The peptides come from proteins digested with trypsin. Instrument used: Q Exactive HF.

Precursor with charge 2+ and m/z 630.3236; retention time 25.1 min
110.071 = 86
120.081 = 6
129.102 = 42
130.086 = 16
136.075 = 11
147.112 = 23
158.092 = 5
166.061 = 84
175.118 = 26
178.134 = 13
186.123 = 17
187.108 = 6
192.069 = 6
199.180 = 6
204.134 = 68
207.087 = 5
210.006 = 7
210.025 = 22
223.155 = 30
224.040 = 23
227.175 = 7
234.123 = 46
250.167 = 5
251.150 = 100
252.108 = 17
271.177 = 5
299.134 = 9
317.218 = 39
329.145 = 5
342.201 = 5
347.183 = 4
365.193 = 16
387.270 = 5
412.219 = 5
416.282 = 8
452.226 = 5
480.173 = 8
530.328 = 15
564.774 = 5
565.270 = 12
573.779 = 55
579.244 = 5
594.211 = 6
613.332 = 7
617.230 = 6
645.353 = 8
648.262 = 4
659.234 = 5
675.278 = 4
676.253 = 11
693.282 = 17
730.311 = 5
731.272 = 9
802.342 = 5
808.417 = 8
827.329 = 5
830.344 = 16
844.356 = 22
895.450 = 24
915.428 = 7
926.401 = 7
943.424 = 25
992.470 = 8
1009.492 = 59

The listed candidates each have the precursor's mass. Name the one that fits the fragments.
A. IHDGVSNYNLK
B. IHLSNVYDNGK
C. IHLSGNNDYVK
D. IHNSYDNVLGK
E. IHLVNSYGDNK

Answer: D
Per candidate, the matched b and y ions number 4 for A, 5 for B, 4 for C, 16 for D and 4 for E.

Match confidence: 99%
Peaks accounted for: 251.150 (b2) | 110.071 (H immonium) | 204.134 (y2) | 1009.492 (y9) | 573.779 (y10++) | 129.102 (y1-H2O) | 317.218 (y3) | 223.155 (a2) | 943.424 (b8) | 895.450 (y8) | 147.112 (y1) | 844.356 (b7) | 186.123 (y2-H2O) | 252.108 (internal-HN) | 130.086 (y1-NH3) | 365.193 (b3) | 530.328 (y5) | 565.270 (y10-NH3++) | 136.075 (Y immonium) | 416.282 (y4) | 645.353 (y6) | 480.173 (internal-NSYD) | 992.470 (y9-NH3) | 808.417 (y7) | 915.428 (a8) | 926.401 (b8-NH3) | 187.108 (y2-NH3) | 730.311 (b6) | 452.226 (b4) | 827.329 (b7-NH3) | 564.774 (y10-H2O++) | 329.145 (internal-DNV) | 347.183 (b3-H2O)